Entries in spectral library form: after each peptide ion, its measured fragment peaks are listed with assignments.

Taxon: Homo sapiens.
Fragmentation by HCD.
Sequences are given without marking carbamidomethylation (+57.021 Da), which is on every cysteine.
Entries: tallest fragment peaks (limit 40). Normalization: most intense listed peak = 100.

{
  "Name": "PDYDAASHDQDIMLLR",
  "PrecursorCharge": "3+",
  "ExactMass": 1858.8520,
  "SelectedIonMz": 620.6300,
  "mzs": [110.0720, 136.0762, 143.1183, 166.0619, 171.1132, 175.1195, 185.0924, 195.1232, 211.0720, 213.0870, 214.0877, 223.1555, 225.0983, 234.1241, 251.1508, 288.2039, 376.1508, 393.2612, 401.2881, 421.2574, 491.1788, 532.3289, 614.3096, 645.4137, 649.8298, 685.3535, 685.8519, 741.3193, 743.3643, 760.4374, 818.3569, 824.3949, 888.4971, 911.4313, 930.4360, 945.5168, 961.3865, 1003.5223, 1140.5691, 1215.4603],
  "intensities": [43, 39, 99, 23, 32, 42, 12, 11, 6, 32, 18, 12, 11, 37, 94, 28, 7, 7, 54, 25, 19, 100, 11, 27, 6, 12, 13, 10, 6, 11, 25, 16, 14, 12, 32, 13, 6, 17, 15, 16],
  "assignment": ["imm H", "imm Y", "", "", "", "y1", "a2", "", "", "b2", "", "", "int(SH)", "", "", "y2", "b3", "", "y3", "", "b4", "y4", "y10(2+)", "y5", "y11(2+)", "y12(2+)", "y12(2+) M+1", "", "", "y6", "", "y14(2+)", "y7", "", "precursor(2+)", "", "", "y8", "", "b11"]
}
Probability correct: 0.90

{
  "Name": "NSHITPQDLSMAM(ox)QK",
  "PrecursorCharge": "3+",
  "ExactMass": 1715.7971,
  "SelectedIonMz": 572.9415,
  "mzs": [110.0716, 115.0869, 129.1023, 147.1127, 175.1190, 201.1231, 215.1393, 226.1187, 255.1454, 258.1440, 275.1714, 321.1286, 324.1196, 334.1797, 339.1404, 341.1456, 352.1992, 389.6957, 422.2065, 429.2457, 447.2086, 452.2250, 493.2433, 509.2504, 535.2632, 536.2548, 553.2731, 554.3480, 560.2880, 624.2833, 647.3196, 711.3152, 760.4023, 824.3948, 875.4300, 876.4008, 893.4110, 902.4616, 917.4931, 939.4245],
  "intensities": [9, 11, 18, 9, 8, 19, 10, 21, 15, 9, 14, 9, 17, 11, 33, 48, 8, 14, 18, 15, 19, 34, 49, 8, 22, 12, 100, 8, 20, 40, 50, 96, 8, 9, 12, 12, 58, 8, 8, 14],
  "assignment": ["imm H", "", "y1-18", "y1", "", "int(LS)", "int(IT)", "int(PQ)", "", "y2-17", "y2", "b3-18", "", "", "b3", "int(PQD)", "int(HIT)", "b7(2+)", "y3", "y4-64", "b8(2+)", "b4", "y4", "", "b5-18", "", "b5", "", "y5-64", "y5", "y6-64", "y6", "y7-64", "y7", "y8-64", "", "b8", "", "", "y8"]
}
Probability correct: 0.99

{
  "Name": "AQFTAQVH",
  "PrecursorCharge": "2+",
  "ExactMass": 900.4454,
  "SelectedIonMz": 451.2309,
  "mzs": [110.0719, 120.0814, 129.1029, 136.0762, 155.0818, 156.0772, 157.1341, 166.0504, 173.0929, 175.1193, 183.0769, 200.1035, 221.1286, 231.1124, 237.1350, 249.1240, 255.1460, 301.1513, 302.1509, 365.1906, 366.1767, 366.9783, 372.2250, 400.2185, 406.7038, 430.2102, 434.2006, 441.2127, 448.2202, 454.2429, 512.2502, 519.2942, 529.2761, 547.2876, 555.2908, 571.3215, 684.3517, 686.3472, 702.3601, 813.3901],
  "intensities": [21, 20, 15, 5, 9, 68, 11, 38, 4, 9, 92, 100, 5, 9, 8, 10, 44, 19, 11, 10, 4, 21, 4, 9, 8, 4, 7, 4, 17, 24, 8, 4, 10, 12, 29, 5, 16, 9, 45, 8],
  "assignment": ["imm H", "imm F", "", "", "int(TA-18)", "y1", "", "", "int(TA)", "", "b2-17", "b2", "int(FT-28)", "int(FT-18)", "y2-18", "int(FT)", "y2", "int(TAQ)", "", "", "y3-17", "", "", "int(TAQV)", "y7-18(2+)", "b4-18", "", "", "b4", "y4", "", "", "", "", "y5", "", "y6-18", "", "y6", "y7-17"]
}
Probability correct: 0.99